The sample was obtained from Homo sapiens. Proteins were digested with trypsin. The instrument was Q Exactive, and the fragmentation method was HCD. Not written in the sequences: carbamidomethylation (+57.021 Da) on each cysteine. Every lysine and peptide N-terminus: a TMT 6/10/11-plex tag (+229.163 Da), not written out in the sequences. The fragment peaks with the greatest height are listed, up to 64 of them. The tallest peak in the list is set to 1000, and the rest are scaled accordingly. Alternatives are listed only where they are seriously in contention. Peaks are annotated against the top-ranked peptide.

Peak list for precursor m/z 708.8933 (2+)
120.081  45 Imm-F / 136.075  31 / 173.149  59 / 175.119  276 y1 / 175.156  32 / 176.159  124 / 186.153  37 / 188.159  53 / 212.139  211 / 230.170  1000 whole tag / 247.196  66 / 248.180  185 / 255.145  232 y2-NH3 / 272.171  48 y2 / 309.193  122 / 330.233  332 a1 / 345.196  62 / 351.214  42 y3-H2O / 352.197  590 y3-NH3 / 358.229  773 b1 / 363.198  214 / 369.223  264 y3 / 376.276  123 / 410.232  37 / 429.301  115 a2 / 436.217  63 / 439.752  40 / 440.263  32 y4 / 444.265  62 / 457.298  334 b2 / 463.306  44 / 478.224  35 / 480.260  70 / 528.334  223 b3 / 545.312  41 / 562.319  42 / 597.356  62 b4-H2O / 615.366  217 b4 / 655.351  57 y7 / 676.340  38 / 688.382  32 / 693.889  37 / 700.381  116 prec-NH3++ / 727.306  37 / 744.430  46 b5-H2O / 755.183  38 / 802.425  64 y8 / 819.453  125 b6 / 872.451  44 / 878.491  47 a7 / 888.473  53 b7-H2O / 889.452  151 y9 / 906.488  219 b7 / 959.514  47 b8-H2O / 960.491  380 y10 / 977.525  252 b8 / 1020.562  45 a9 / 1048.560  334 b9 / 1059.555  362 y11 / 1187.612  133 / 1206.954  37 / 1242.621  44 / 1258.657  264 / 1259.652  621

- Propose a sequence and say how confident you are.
  QVASFGSAAPPR
Assignment confidence: firm
Alternative assignments: n/a

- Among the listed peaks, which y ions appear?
  y1, y2, y3, y4, y7, y8, y9, y10 and y11.

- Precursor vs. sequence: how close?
  Theoretical m/z 708.8935; mass error -0.3 ppm.